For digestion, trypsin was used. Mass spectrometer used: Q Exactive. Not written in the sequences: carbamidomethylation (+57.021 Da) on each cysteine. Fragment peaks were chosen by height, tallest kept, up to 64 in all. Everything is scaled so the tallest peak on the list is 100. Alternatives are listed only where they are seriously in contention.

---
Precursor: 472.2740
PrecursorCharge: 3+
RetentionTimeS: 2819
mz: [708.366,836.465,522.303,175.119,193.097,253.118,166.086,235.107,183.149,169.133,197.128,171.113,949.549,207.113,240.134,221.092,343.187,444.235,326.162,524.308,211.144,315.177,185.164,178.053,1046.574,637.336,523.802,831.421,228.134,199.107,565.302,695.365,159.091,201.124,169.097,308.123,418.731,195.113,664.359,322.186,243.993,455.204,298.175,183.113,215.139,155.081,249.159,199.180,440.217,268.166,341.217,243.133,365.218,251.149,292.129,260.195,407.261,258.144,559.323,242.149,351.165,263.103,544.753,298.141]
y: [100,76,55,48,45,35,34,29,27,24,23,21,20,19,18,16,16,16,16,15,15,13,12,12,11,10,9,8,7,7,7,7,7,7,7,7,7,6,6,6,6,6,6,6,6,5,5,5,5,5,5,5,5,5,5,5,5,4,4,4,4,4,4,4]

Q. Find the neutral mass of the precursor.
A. By the relation M = (m/z − 1.00728) × 3, M is 1413.800 Da.

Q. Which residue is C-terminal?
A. Arginine [R].

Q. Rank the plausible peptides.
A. TPVAPIKADYLAR
Confidence: high, 99%

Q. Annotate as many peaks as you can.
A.
m/z 175.12: y1
m/z 522.30: y4
m/z 637.34: y5
m/z 708.37: y6
m/z 836.47: y7
m/z 418.73: y7++
m/z 949.55: y8
m/z 523.80: y9++
m/z 559.32: y10++
m/z 199.11: b2
m/z 298.18: b3
m/z 171.11: a2
m/z 268.17: int. PVA
m/z 365.22: int. PVAP

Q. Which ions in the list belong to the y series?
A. y1, y4, y5, y6, y7, y8, y9 and y10.

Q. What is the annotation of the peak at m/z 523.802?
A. m/z 523.802: y9++, the last 9 residues (PIKADYLAR), charge 2+.

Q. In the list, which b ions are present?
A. b2 and b3.